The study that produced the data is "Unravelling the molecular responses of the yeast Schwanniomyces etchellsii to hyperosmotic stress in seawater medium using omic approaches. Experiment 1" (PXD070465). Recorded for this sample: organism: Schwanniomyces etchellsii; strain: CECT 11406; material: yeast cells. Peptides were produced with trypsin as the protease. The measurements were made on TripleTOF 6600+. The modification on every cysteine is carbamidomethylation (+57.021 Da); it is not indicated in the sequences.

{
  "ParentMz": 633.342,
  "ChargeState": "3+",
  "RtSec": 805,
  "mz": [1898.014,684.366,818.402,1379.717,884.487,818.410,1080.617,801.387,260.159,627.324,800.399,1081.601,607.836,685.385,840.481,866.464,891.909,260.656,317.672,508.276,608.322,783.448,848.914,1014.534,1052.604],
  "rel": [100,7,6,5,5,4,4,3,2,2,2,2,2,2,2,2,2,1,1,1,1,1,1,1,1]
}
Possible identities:
* IGRIEDVTPVPSDSTRR (very likely)
Chemical formula: C79H136N26O28
Monoisotopic mass: 1897.0017 Da
Intensity explained: 85%
Bond coverage: 6 of 16
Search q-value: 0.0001
Precursor neutral mass: 1897.004 Da
Peak labels:
1898.014 → parent+
684.366 → b_6+
1379.717 → b_13+
884.487 → b_8+
818.410 → y_7+
1080.617 → b_10+
801.387 → y_7-NH3+
800.399 → y_7-H2O+
607.836 → y_11++
866.464 → b_8-H2O+
317.672 → y_5++
783.448 → b_7+
1014.534 → y_9+